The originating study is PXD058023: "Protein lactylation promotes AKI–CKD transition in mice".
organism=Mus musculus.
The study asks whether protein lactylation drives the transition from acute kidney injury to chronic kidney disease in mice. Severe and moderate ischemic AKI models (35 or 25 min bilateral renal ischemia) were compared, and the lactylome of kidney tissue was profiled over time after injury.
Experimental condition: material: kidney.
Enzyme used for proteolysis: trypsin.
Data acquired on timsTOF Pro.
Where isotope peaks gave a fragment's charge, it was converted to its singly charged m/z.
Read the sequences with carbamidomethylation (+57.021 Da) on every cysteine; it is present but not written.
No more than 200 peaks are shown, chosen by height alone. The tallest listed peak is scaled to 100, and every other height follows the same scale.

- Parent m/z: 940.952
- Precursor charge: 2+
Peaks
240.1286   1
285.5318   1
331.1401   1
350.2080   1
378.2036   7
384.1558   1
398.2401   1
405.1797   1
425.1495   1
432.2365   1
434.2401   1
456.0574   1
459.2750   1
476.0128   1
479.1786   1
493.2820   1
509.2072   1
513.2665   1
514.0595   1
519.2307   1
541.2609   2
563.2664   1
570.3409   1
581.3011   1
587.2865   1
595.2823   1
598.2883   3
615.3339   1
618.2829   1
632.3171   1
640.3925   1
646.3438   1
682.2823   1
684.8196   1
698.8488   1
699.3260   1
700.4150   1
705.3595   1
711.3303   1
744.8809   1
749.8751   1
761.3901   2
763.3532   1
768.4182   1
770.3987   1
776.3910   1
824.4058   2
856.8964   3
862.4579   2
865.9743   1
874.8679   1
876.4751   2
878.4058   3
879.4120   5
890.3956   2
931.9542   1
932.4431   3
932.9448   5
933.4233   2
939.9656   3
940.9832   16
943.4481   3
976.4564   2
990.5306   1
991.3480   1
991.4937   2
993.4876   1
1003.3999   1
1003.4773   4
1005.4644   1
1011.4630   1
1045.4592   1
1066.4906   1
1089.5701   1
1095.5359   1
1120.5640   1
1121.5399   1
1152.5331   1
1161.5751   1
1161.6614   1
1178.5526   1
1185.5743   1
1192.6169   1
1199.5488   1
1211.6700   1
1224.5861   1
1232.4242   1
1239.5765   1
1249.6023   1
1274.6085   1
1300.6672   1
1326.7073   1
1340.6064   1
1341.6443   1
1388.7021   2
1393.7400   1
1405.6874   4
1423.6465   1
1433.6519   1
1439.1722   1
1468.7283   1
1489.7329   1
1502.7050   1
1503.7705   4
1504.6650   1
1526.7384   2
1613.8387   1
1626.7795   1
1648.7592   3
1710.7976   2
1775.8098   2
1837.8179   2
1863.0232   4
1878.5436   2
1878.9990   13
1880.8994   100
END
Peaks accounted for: y5 (682.2823), y7 (878.4058), y8 (991.4937), y11 (1340.6064), b2 (378.2036), b3 (541.2609), b4 (598.2883), b6 (890.3956), b7 (1003.4773), y6-H2O (763.3532), a2 (350.2080), a3 (513.2665), p-H2O²⁺ (931.9542), p-NH3²⁺ (932.4431), p-NH3²⁺ 13C (932.9448)
Best match: YK(hib)YGYEIPVDM(ox)LCK
Probability correct: 40%